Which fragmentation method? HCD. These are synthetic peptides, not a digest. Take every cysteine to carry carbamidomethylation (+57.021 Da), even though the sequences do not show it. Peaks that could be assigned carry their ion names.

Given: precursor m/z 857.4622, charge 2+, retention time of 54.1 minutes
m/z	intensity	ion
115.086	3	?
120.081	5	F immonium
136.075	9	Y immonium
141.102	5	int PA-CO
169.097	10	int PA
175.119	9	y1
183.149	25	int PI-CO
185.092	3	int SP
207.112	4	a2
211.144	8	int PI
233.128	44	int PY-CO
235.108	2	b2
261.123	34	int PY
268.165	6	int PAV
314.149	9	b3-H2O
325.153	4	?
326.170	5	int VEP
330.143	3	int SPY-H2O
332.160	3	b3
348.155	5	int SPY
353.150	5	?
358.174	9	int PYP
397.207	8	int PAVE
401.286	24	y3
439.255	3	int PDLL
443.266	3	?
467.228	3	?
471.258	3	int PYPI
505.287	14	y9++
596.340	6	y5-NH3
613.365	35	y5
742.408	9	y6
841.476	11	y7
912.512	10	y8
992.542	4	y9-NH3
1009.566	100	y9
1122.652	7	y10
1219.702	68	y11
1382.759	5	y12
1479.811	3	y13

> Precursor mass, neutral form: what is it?
It is 1712.910 Da, since (m/z − 1.00728) × 2 gives that value.

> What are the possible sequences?
FSPYPIPAVEPDLLR (prob. 99%)

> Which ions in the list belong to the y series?
y1, y3, y5, y6, y7, y8, y9, y10, y11, y12 and y13.